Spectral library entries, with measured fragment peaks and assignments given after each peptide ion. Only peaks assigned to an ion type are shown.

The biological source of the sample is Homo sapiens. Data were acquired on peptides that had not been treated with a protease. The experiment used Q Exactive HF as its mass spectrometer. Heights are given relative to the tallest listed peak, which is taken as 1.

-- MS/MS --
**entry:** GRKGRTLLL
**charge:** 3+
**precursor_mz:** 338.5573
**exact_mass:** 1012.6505
| Ion m/z | intensity | Ion |
| --- | --- | --- |
| 84.0813 | 0.02 | Imm-K-NH3 |
| 86.0969 | 1.00 | Imm-L/I |
| 132.1019 | 0.33 | y1 |
| 197.1034 | 0.03 | b2-NH3 |
| 214.1294 | 0.01 | b2 |
| 245.1856 | 0.02 | y2 |
| 278.1776 | 0.02 | b5^2 |
| 319.6953 | 0.09 | b6-H2O^2 |
| 328.2078 | 0.04 | y6-NH3^2 |
| 328.7013 | 0.10 | b6^2 |
| 376.2381 | 0.01 | b7-H2O^2 |
| 376.7296 | 0.03 | b7-NH3^2 |
| 385.2432 | 0.29 | b7^2 |
| 441.7846 | 0.14 | b8^2 |
| 752.4484 | 0.01 | b7-NH3 |
| 769.4819 | 0.02 | b7 |
Reliability: 98%